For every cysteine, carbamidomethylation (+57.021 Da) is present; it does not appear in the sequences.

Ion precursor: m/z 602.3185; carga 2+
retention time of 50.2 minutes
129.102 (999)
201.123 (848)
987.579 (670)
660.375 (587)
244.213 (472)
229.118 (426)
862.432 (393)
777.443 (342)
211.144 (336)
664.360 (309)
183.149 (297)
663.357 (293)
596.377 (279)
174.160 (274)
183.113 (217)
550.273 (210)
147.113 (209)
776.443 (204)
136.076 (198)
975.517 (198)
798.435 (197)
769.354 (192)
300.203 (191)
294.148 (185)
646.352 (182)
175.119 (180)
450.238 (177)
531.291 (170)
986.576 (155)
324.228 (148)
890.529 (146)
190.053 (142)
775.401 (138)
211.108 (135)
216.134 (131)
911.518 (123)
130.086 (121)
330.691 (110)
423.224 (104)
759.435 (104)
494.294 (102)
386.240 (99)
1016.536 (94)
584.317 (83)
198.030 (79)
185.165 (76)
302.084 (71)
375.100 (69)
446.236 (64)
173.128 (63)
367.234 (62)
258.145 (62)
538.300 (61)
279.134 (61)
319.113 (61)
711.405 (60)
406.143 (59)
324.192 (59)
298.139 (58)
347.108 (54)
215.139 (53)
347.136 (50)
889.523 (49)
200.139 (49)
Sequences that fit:
#1 EVISDPIGVM[Oxidation]K	99%
Formula: C52H90N12O18S | Monoisotopic mass: 1202.6217 Da | Precursor error: +0.6 ppm | Explained intensity: 44% | Bonds covered: 7 of 10 | Protein: Sulfotransferase (EHI_166030, C4MA42) | Residues: 363-373 | Species: Entamoeba histolytica
Ions assigned:
| m/z | ion |
|---|---|
| 147.113 | y1 |
| 294.148 | y2 |
| 450.238 | y4 |
| 660.375 | y6 |
| 330.691 | y6²⁺ |
| 775.401 | y7 |
| 862.432 | y8 |
| 975.517 | y9 |
| 229.118 | b2 |
| 129.102 | y1-H2O |
| 130.086 | y1-NH3 |
| 386.240 | y4-CH4SO |
| 596.377 | y6-CH4SO |
| 711.405 | y7-CH4SO |
| 798.435 | y8-CH4SO |
| 911.518 | y9-CH4SO |
| 211.108 | b2-H2O |
| 324.192 | b3-H2O |
| 201.123 | a2 |
| 367.234 | internal-PIGV |
Further peaks fit a co-eluting peptide: SKPLIIGGNFR, 2+, precursor 601.36. Ions: y1 175.119, b2 216.134, y5 550.273, y6 663.357, y7 776.443, y8 889.523, y9 986.576

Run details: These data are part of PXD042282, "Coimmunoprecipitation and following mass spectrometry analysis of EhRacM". The sample derives from Entamoeba histolytica HM-1:IMSS. Recorded for this sample: strain: HM-1:IMSS; material: trophozoites; genotype: empty vector (pEhEx-HA mock); treatment: DSP crosslinking; medium: BIS medium; extract: anti-HA co-immunoprecipitation eluate. Digestion protease: trypsin. Tandem mass spectra were obtained on Orbitrap Fusion Lumos.